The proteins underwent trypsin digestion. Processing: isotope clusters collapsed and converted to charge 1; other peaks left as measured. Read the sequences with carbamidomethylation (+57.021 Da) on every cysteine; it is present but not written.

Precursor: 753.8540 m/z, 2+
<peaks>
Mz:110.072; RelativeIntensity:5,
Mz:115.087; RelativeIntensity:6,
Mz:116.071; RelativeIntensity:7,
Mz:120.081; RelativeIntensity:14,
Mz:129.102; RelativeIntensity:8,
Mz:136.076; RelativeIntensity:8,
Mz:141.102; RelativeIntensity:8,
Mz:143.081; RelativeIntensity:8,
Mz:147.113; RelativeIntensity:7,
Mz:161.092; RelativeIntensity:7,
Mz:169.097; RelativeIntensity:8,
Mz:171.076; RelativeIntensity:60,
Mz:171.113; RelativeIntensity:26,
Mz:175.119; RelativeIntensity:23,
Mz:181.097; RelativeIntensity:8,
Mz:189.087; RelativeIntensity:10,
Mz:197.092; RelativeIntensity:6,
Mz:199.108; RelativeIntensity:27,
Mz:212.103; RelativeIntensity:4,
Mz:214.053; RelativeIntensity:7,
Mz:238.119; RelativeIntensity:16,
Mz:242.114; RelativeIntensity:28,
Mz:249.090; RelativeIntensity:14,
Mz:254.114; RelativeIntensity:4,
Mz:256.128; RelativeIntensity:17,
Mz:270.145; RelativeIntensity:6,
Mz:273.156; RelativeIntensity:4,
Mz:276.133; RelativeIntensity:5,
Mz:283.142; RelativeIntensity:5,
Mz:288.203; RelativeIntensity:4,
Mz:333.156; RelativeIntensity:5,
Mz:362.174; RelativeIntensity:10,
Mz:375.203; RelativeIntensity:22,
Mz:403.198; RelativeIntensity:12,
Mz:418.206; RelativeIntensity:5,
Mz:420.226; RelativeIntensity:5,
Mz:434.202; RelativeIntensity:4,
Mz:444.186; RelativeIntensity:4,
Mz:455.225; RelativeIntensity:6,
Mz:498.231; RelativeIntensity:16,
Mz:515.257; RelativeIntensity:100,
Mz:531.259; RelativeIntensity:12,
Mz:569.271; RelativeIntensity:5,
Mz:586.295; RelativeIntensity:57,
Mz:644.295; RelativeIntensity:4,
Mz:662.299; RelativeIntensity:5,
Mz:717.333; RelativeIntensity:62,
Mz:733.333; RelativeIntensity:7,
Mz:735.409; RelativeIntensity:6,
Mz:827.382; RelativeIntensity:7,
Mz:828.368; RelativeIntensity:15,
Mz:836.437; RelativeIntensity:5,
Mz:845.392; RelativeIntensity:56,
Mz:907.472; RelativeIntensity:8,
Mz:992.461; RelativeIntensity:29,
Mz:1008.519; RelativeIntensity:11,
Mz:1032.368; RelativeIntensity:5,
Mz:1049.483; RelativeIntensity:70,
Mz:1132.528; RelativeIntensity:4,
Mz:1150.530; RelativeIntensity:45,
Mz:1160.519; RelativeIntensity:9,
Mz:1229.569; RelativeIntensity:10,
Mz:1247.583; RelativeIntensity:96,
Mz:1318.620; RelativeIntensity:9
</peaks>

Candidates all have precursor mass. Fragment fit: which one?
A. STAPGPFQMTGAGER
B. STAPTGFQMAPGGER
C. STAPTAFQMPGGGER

Pick B, STAPTGFQMAPGGER. The matched b and y ions number 5 for A, 11 for B and 7 for C.

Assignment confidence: 0.99
Peaks accounted for:
* 120.08 = imm. F
* 141.10 = internal AP-CO
* 161.09 = a2
* 169.10 = internal AP
* 171.08 = b2-H2O
* 171.11 = internal PT-CO
* 175.12 = y1
* 181.10 = internal PT-H2O
* 189.09 = b2
* 199.11 = internal PT
* 212.10 = internal PGG
* 238.12 = internal PTG-H2O
* 242.11 = b3-H2O
* 256.13 = internal PTG
* 270.15 = internal TAP
* 276.13 = internal FQ
* 283.14 = internal APGG
* 333.16 = internal GFQ
* 403.20 = internal PTGF
* 418.21 = y4
* 434.20 = internal TGFQ
* 498.23 = y5-NH3
* 515.26 = y5
* 531.26 = internal PTGFQ
* 569.27 = y6-NH3
* 586.30 = y6
* 662.30 = internal PTGFQM
* 717.33 = y7
* 827.38 = y8-H2O
* 828.37 = y8-NH3
* 845.39 = y8
* 1049.48 = y10
* 1132.53 = y11-H2O
* 1150.53 = y11
* 1229.57 = y12-H2O
* 1247.58 = y12
* 1318.62 = y13